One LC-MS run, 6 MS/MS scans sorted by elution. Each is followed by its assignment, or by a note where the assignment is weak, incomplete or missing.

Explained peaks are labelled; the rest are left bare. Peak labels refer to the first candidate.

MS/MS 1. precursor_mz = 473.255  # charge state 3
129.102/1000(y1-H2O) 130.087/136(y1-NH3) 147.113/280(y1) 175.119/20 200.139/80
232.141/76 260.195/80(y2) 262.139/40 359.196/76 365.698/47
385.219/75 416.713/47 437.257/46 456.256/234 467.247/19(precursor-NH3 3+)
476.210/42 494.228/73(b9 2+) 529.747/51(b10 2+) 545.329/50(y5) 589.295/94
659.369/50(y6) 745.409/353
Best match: DKRGETANDAVIK isolated at M+1 (0.99)
Intensity explained: 59% | Residues whose order the peaks leave open: D1-A7

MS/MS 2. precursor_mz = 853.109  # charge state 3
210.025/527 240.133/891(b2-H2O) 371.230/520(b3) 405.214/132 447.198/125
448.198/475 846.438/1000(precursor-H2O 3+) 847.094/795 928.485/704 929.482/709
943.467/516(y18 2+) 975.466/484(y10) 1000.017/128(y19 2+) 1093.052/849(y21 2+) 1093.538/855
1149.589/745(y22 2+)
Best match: EKLGELFAEAVQHKGDASQAALDK isolated at M+2 (0.60); alternatively something else (0.40)

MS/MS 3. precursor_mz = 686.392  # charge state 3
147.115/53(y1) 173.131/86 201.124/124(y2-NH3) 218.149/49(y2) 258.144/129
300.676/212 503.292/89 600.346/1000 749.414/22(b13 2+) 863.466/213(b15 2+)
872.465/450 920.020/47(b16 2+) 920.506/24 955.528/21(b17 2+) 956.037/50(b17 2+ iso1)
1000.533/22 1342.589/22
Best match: RVDVPYRVVINEGVELAK isolated at M+1 (0.60); alternatively something else (0.40)

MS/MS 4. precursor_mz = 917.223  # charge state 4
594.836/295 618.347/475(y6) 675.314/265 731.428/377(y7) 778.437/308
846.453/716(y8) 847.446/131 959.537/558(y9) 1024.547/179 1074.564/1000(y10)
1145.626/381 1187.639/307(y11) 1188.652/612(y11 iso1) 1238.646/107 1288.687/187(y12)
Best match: AGFNATTTLNLNDFGIKGPGATSQTLDLDISVEGVK isolated at M+1 (0.50); alternatively something else (0.50)

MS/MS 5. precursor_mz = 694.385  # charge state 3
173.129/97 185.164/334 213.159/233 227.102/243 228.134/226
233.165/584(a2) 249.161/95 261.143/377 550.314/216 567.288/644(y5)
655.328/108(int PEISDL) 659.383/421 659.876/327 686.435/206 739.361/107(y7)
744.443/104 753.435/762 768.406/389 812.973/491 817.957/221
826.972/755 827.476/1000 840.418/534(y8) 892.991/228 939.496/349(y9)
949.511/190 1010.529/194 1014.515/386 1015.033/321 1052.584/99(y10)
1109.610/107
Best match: FLPEISDLIIVTTAPHDAK isolated at M+1 (0.90)
Intensity explained: 23% | Residues whose order the peaks leave open: F1-I9, T13-A14, P15-K19

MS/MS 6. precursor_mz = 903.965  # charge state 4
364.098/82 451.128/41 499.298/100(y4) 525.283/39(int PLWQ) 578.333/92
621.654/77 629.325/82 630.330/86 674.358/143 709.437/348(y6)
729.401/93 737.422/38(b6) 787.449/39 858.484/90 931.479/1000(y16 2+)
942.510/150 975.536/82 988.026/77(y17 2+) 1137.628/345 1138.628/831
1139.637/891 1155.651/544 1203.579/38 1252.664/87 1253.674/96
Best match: IVPLWQGPGWNADMALPYEALDAQHQPLPVQR isolated at M+2 (0.55); alternatively something else (0.45)

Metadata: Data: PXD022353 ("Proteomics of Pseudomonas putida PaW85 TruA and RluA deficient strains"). The sample under study is from Pseudomonas putida KT2440. The sample: strain: PaW85 (KT2440 isogenic); material: whole cells; genotype: rluA deletion; medium: M9 glucose + casamino acids; time: mid-log phase. Digested with trypsin. Spectra were acquired on LTQ Orbitrap XL.